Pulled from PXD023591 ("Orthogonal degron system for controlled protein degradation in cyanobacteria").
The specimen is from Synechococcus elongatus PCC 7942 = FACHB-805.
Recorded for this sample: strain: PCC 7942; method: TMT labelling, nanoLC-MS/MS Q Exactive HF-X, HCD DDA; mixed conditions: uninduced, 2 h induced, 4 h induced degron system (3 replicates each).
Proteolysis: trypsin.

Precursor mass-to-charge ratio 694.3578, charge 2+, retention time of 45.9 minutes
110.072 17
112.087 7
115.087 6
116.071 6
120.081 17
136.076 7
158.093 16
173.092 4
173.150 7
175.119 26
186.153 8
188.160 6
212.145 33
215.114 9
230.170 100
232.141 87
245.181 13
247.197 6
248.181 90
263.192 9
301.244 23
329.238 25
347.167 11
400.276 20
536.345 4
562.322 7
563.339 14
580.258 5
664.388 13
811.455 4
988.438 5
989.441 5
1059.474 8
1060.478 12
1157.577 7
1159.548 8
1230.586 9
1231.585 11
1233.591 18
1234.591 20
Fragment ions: 175.119 is y1; 232.141 is y2; 347.167 is y3; 988.438 is y8; 1059.474 is y9; 329.238 is b1; 400.276 is b2; 563.339 is b3; 664.388 is b4; 811.455 is b5; 158.093 is y1-NH3; 215.114 is y2-NH3; 301.244 is a1; 112.087 is immonium R-NH3; 120.081 is immonium F; 136.076 is immonium Y; 230.170 is intact tag; 989.441 is y8 13C
Proposed peptides:
#1 (+229.16)-VAYTFTEDGR (0.99)
Error: +2.0 ppm | Intensity explained: 57% | Bonds covered: 8 of 9 | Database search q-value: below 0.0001 | Protein: Large ribosomal subunit protein uL24 (rplX, Q31L18) | Protein's organism: Synechococcus elongatus | Order not fixed by the main ion series: T6-E7